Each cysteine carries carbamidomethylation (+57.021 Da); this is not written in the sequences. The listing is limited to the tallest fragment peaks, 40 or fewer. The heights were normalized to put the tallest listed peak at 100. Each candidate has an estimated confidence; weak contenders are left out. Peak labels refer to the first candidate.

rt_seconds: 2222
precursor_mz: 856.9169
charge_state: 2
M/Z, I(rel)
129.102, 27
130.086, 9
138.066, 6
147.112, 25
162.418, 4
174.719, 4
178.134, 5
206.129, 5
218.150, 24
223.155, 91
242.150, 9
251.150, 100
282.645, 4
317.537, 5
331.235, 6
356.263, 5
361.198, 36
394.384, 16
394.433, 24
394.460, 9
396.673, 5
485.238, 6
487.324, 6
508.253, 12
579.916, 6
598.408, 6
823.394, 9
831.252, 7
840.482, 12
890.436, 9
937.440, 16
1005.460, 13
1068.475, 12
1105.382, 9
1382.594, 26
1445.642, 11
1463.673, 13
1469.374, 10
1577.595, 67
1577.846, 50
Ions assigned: b2 251.150, a2 223.155, b3-H2O 361.198, y1-H2O 129.102, b12 1382.594, y1 147.112, y2 218.150, b8 937.440, y9 1005.460, b4 508.253, b9 1068.475, y13-NH3 1445.642, y1-NH3 130.086, y8 890.436, b7 823.394, internal-LQ 242.150, y3 331.235
Best match: HLQETVDNMNAEIAK
Confidence: 0.99
Molecular formula: C71H117N21O26S | Calculated mass: 1711.8199 Da | Explained intensity: 60% | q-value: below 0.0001 | Organism: Schistosoma mansoni | Observed mass: 1711.819 Da | Residues the ladder does not order: H1-L2, Q3-E4, T5-V6, N10-E12

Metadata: Source species: Schistosoma mansoni. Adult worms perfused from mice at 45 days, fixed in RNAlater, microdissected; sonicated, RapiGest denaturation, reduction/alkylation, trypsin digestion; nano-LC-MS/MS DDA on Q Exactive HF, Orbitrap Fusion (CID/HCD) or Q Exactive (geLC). Sample conditions: material: esophageal fragment; time: adult, 45 days after mouse infection. Protein digestion was performed with trypsin.